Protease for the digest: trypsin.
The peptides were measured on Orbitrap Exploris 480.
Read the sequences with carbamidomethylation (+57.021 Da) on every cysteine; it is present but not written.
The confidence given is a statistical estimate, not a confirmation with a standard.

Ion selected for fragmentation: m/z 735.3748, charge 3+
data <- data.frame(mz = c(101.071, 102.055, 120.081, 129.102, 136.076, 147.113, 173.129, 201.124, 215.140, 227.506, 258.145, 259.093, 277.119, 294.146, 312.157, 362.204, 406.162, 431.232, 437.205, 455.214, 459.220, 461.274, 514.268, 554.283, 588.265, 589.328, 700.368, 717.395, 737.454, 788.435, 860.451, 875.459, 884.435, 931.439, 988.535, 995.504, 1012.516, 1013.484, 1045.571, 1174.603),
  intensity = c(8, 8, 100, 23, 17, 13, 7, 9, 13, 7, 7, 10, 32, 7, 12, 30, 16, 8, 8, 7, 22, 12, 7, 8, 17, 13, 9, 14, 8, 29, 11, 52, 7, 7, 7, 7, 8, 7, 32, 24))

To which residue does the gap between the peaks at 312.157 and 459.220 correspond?
The gap equals 147.063 and corresponds to phenylalanine (F), which has a residue mass of 147.068.

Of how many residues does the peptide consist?
Its length is 20 residues.

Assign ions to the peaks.
imm. Q	101.071
imm. E	102.055
imm. F	120.081
y1-H2O	129.102
y1	147.113
int SI-CO	173.129
int SI	201.124
int IT	215.140
y2-NH3	258.145
int EE	259.093
int FE	277.119
b3-H2O	294.146
b3	312.157
y3	362.204
int FEE	406.162
a4	431.232
b4	459.220
y4	461.274
b5	588.265
y5	589.328
y6-NH3	700.368
y6	717.395
y7	788.435
y8	875.459
b8	931.439
y9	988.535
b9-H2O	1012.516
b9-NH3	1013.484
y10	1045.571
y11	1174.603

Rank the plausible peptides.
[Gln->pyro-Glu]-QSIFEEITVEGLSAQQVSQK (almost certain)

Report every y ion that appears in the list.
y1, y3, y4, y5, y6, y7, y8, y9, y10 and y11.